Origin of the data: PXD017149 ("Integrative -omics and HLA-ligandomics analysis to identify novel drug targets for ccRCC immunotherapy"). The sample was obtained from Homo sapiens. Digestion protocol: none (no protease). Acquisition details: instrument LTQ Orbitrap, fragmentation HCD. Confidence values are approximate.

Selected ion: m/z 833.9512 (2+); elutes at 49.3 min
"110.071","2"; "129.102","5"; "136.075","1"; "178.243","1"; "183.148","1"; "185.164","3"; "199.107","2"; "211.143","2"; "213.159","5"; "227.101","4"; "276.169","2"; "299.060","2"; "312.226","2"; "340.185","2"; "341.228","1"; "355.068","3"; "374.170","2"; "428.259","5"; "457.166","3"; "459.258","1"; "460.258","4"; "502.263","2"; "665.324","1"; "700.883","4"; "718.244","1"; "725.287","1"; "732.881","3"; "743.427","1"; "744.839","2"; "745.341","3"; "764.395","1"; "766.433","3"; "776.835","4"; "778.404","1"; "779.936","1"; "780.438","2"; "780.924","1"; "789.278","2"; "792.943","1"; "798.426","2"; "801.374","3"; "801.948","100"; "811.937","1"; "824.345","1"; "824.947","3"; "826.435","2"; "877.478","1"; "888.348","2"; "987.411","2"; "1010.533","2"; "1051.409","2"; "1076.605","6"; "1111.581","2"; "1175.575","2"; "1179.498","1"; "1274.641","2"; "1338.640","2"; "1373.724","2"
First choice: IVVYTGDRTVM[+15.9949]GRIA [90%]
Mods: oxidation on M11
Monoisotopic mass: 1665.8872 Da
Mass error: +0.4 ppm
Bonds covered: 4 of 14
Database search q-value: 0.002
Species: Homo sapiens
Stretches of unproven order: I1-V2, Y4-D7, R8-R13, I14-A15
Peaks accounted for:
ion	m/z
imm. Y	136.08
a2	185.16
b2	213.16
b3	312.23
y3-H2O	341.23
y8-CH4SO++	428.26
y8++	460.26
b13++	732.88
b14-NH3++	780.92
parent-CH4SO++	801.95
parent-H2O++	824.95
y11-NH3	1175.58
y12-NH3	1338.64